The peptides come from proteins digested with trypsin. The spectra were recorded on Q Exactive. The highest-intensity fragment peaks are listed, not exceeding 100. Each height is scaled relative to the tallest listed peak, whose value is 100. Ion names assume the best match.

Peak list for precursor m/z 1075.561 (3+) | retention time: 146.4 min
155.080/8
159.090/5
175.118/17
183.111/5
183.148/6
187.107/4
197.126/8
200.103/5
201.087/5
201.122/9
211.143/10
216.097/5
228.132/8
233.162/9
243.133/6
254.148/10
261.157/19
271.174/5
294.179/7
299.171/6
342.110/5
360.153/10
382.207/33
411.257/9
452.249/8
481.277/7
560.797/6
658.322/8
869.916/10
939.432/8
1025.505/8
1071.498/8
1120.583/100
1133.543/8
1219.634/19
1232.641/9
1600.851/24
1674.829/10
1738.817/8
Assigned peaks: internal PG = 155.080, internal LS-H2O = 183.111, internal PL-CO = 183.148, internal VP = 197.126, internal AQ = 200.103, internal LS = 201.122, internal PL = 211.143, internal SQ = 216.097, internal QV = 228.132, a2 = 233.162, internal LE = 243.133, internal PGV = 254.148, b2 = 261.157, y2 = 294.179, internal VAQ = 299.171, internal PFD = 360.153, y7-H2O 2+ = 382.207, y4 = 452.249, internal PGVQV = 481.277, y10 2+ = 560.797, y10 = 1120.583, b10 = 1133.543, y11 = 1219.634, b11 = 1232.641, y15 = 1600.851
Candidates:
1) FLSQPFDVAQVFTGSPGVQVPLEDTIASFK (fairly high, 90%)
Intensity explained: 76%
Bonds covered: 8 of 29
Measured neutral mass: 3223.661 Da
Order not fixed by the main ion series: F1-L2, S3-Q10, F12-S15, P16-Q19, P21-I26, A27-S28, F29-K30